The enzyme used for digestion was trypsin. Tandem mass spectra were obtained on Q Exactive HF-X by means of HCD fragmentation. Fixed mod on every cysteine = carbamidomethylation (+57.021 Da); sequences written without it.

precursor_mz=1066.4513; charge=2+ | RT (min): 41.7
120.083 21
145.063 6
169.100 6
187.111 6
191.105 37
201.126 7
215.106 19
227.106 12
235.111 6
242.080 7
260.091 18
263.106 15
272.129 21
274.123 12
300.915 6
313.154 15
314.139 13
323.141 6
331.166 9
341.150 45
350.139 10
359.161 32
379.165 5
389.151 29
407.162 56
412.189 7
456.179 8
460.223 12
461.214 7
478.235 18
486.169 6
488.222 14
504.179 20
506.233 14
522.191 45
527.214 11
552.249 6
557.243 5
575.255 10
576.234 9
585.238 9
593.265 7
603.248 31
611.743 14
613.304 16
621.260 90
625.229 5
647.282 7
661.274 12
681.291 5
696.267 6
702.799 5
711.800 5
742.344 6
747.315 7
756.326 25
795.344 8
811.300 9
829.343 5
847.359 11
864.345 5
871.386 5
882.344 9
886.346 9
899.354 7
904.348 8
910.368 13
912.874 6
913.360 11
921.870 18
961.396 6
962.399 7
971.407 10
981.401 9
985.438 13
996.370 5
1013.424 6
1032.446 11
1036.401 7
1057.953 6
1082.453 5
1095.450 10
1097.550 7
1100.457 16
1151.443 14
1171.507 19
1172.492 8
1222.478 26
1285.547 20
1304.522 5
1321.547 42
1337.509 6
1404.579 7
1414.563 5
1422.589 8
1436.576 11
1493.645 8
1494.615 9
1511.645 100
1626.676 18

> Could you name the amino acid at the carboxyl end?
That is alanine (A).

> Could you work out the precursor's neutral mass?
(m/z − 1.00728) × 2 = 2130.888 Da.

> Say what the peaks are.
immonium F = 120.083, internal-GS = 145.063, a2 = 187.111, y2 = 191.105, internal-VT = 201.126, b2 = 215.106, internal-PE = 227.106, internal-SF = 235.111, internal-DGS-H2O = 242.080, internal-DGS = 260.091, internal-FD = 263.106, b3 = 272.129, a4 = 331.166, b4-H2O = 341.150, internal-SFD = 350.139, b4 = 359.161, internal-DGSF = 407.162, internal-PENA = 412.189, internal-DPEN = 456.179, a5 = 478.235, b5-H2O = 488.222, b5 = 506.233, internal-PENAD = 527.214, a6 = 593.265, b6-H2O = 603.248, y6 = 613.304, b6 = 621.260, y7 = 742.344, y14-H2O^2 = 747.315, y14^2 = 756.326, b8-H2O = 829.343, b8 = 847.359, y8 = 871.386, b16^2 = 886.346, b17-H2O^2 = 912.874, b17-NH3^2 = 913.360, b17^2 = 921.870, b9 = 961.396, b18-H2O^2 = 962.399, b18^2 = 971.407, y9 = 985.438, b19-NH3^2 = 1013.424, b10 = 1032.446, y10-H2O = 1082.453, y10 = 1100.457, y11 = 1171.507, y12 = 1285.547, y14-H2O = 1493.645, y14-NH3 = 1494.615, y14 = 1511.645, y15 = 1626.676

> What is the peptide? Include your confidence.
VDGSFDPENADNEEHDAVTA
Confidence in the match: 0.99

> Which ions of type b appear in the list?
b2, b3, b4, b5, b6, b8, b9, b10, b16, b17 and b18.

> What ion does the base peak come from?
The ion y14 accounts for m/z 1511.645: the last 14 residues (PENADNEEHDAVTA), charge 1+.

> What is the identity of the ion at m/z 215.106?
m/z 215.106 is due to b2, that is, the first 2 residues (VD), charge 1+.

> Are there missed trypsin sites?
None were missed.